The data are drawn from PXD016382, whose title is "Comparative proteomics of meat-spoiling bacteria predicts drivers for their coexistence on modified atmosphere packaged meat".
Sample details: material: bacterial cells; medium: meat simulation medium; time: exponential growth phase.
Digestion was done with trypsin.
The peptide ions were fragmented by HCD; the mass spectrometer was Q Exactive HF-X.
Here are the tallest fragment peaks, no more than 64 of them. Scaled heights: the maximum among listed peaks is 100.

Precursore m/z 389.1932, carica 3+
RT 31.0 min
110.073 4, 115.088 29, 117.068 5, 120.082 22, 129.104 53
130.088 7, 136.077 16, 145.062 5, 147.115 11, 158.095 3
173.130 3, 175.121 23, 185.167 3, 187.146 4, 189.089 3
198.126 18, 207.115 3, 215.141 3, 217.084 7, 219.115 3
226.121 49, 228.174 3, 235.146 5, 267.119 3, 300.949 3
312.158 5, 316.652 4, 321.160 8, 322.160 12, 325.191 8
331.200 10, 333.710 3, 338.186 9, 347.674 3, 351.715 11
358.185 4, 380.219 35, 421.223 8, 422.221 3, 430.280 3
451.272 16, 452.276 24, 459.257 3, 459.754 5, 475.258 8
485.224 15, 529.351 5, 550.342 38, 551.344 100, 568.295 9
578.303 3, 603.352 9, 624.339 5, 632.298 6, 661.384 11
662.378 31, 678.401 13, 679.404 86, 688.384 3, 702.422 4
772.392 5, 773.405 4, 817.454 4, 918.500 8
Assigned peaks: immonium H (110.073), y1-H2O (129.104), y1-NH3 (130.088), immonium Y (136.077), y1 (147.115), a2 (235.146), y7^2+ (358.185), y6 (578.303), y8 (772.392)
Best candidate: VYMGHGVSGMK (prob. 90%)
Modifications: none | Formula: C50H80N14O14S2 | Theoretical neutral mass: 1164.5420 Da | Precursor mass error: +13.5 ppm | Share of listed intensity explained: 13% | Measured neutral mass: 1164.558 Da